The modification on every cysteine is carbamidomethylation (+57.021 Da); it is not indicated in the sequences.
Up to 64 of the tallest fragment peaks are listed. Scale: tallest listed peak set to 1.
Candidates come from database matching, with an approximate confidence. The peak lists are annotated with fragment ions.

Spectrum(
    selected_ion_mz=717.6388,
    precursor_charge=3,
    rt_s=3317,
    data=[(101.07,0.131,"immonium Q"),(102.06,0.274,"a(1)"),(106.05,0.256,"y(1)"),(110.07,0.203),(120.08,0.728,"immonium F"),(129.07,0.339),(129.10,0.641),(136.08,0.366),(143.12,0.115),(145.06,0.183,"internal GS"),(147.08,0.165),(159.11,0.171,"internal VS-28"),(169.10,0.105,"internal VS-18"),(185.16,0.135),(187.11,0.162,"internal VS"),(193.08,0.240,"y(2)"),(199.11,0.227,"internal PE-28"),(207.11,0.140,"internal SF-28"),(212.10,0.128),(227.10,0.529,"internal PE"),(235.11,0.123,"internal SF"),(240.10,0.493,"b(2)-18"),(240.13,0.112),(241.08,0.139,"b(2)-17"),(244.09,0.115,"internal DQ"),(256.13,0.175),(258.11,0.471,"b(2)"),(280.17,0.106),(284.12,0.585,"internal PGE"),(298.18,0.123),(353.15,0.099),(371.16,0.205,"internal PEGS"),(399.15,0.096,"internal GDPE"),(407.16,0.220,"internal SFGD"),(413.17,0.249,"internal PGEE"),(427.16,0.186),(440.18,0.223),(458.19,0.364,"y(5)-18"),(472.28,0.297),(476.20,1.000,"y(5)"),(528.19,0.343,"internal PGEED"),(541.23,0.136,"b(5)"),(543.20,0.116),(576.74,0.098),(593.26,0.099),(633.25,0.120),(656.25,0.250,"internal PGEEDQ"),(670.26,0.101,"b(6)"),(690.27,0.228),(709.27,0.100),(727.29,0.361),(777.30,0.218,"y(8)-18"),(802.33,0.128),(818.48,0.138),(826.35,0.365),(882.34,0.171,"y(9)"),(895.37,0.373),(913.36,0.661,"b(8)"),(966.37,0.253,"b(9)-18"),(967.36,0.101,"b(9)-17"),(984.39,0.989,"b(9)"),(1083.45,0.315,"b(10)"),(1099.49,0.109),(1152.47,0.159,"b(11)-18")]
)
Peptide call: EQPGEEDQAVSVSFGDPEGSS (confidence 0.99)
Modifications: none; Molecular formula: C88H131N23O40; Theoretical neutral mass: 2149.8924 Da; Error: +1.0 ppm; Residues whose order the peaks leave open: E1-Q2, P3-E5, D7-Q8, S11-V12, S13-D16, P17-G19

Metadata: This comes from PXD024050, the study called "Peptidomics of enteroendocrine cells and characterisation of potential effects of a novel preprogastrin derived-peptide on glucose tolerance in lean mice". The sample material stems from Mus musculus. Digestion: none; peptides measured without protease treatment. The experiment used Q Exactive as its mass spectrometer.